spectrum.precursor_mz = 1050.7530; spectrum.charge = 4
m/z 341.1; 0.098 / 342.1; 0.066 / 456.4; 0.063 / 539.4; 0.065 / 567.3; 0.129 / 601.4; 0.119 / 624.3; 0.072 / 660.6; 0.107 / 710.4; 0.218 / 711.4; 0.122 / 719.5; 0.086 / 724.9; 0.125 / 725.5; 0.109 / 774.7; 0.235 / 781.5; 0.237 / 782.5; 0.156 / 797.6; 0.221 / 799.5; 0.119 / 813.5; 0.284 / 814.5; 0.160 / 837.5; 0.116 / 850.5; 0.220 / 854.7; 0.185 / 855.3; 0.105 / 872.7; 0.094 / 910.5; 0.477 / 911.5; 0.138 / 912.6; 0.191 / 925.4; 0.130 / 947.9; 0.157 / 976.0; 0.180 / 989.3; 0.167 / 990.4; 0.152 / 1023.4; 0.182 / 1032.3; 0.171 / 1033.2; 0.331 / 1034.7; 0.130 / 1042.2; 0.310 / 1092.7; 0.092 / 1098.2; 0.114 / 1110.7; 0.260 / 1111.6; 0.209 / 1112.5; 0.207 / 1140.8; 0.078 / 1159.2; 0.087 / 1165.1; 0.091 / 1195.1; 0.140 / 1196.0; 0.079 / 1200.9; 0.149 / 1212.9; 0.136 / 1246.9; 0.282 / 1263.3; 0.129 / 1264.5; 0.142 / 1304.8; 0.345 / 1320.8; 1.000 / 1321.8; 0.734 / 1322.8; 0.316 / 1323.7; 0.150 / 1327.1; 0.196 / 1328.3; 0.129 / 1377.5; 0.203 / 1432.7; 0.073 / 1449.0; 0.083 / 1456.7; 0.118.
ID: NPFNKPNIETGEN[Deamidated]HN[Deamidated]GQSISNENDVKPISIEAPQFYR
Estimated confidence: less likely, 15%
Close rivals: NPFNKPN[Deamidated]IETGENHN[Deamidated]GQSISNENDVKPISIEAPQFYR (less likely, 15%); NPFNKPNIETGENHN[Deamidated]GQSISN[Deamidated]ENDVKPISIEAPQFYR (less likely, 10%); NPFNKPNIETGENHN[Deamidated]GQSISNEN[Deamidated]DVKPISIEAPQFYR (less likely, 10%)
Neutral mass: 4198.983 Da
Identified fragments (top candidate):
710.4 y5
781.5 y6
910.5 y7
1110.7 y9
1320.8 y11
1449.0 y12
774.7 y13++
1246.9 y22++
1200.9 y32+++
601.4 b5
925.4 b8
1456.7 b13
797.6 b14++
1212.9 b22++
1327.1 b24++
1140.8 b31+++
711.4 y5 M+1
911.5 y7 M+1
1111.6 y9 M+1
1321.8 y11 M+1

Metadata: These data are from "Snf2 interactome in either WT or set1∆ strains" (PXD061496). Species sampled: Saccharomyces cerevisiae. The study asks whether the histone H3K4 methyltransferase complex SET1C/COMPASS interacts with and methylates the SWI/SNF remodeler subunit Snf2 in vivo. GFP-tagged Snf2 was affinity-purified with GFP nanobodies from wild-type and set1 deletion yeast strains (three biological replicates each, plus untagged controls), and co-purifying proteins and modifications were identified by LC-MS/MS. Recorded for this sample: material: Snf2-GFP affinity purification; extract: GFP nanobody pull-down, in-gel trypsin digest. Cleaved with trypsin. Source instrument: Orbitrap Fusion. Fragment tolerance: 0.5 m/z.